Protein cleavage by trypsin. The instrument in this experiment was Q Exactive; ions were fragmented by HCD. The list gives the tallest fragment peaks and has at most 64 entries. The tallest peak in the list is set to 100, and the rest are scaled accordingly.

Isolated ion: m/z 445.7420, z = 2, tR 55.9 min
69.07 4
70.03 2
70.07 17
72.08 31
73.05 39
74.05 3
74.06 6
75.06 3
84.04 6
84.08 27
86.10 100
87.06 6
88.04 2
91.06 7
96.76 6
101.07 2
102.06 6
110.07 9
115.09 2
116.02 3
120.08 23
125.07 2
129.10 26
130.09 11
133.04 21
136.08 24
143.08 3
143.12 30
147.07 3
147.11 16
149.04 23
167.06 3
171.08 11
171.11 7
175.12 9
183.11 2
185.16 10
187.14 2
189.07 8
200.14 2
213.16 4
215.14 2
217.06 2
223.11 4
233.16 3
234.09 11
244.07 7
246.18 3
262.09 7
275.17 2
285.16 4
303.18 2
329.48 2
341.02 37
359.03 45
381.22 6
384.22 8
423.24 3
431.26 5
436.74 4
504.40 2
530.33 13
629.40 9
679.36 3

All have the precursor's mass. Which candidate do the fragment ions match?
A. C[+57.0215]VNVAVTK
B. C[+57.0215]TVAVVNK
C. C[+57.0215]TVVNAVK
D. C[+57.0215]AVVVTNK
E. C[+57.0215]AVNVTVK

C (C[+57.0215]TVVNAVK). Tally of matched b and y ions: 1 for A, 4 for B, 6 for C, 1 for D and 2 for E.

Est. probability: 0.98
Ions assigned: 147.11 y1, 246.18 y2, 431.26 y4, 530.33 y5, 629.40 y6, 262.09 b2, 129.10 y1-H2O, 130.09 y1-NH3, 244.07 b2-H2O, 133.04 a1, 234.09 a2, 436.74 p-H2O^2, 72.08 Imm-V, 74.06 Imm-T, 84.08 Imm-K-NH3, 87.06 Imm-N